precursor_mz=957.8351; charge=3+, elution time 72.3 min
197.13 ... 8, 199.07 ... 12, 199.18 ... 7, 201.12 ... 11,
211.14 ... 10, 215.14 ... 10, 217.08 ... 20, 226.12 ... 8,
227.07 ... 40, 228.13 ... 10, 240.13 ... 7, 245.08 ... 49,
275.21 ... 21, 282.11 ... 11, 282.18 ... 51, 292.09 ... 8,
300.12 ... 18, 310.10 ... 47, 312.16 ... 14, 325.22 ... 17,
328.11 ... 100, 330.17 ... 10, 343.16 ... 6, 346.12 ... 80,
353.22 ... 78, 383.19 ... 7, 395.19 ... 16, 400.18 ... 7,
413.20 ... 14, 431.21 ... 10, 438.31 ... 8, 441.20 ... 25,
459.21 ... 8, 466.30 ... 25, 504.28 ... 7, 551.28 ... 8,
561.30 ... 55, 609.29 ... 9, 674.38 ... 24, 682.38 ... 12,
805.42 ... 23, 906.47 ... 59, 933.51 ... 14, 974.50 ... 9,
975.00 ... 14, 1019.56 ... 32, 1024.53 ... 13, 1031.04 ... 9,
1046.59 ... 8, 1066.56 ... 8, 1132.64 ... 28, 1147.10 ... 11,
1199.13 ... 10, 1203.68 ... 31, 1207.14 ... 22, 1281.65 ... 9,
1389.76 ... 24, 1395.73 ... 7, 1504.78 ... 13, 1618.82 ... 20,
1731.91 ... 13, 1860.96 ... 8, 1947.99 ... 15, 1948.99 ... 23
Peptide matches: {"EDTLPALAISELNDWALITMIGNDKK": "99%"}
Chemical formula: C127H207N31O42S
Error: +3.4 ppm
Intensity explained: 79%
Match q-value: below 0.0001
Neutral mass: 2870.483 Da
Stretches of unproven order: E1-D2, P5-L7, N23-D24
Annotated peaks:
275.21: y2
504.28: y4
561.30: y5
674.38: y6
805.42: y7
906.47: y8
1019.56: y9
1132.64: y10
1203.68: y11
1389.76: y12
1504.78: y13
1618.82: y14
1731.91: y15
1860.96: y16
1947.99: y17
974.50: y17^2
1031.04: y18^2
1066.56: y19^2
1207.14: y22^2
245.08: b2
346.12: b3
459.21: b4
227.07: b2-18
328.11: b3-18
441.20: b4-18
609.29: b6-18
1948.99: b18-17
217.08: a2
431.21: a4
197.13: int TL-18
201.12: int IS
211.14: int LP
215.14: int TL
228.13: int LN
282.18: int LPA
312.16: int DTL-18
330.17: int DTL
343.16: int LND
353.22: int PALA
400.18: int IGND
466.30: int PALAI
975.00: y17^2 isotope

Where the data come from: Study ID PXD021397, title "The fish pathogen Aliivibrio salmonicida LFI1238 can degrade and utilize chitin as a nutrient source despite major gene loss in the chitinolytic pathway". Organism: Aliivibrio salmonicida LFI1238. Experimental condition: strain: LFI1238; medium: minimal medium with 1% beta-chitin as sole carbon source; time: mid-exponential phase. enzyme=trypsin. Setup: Q Exactive, HCD.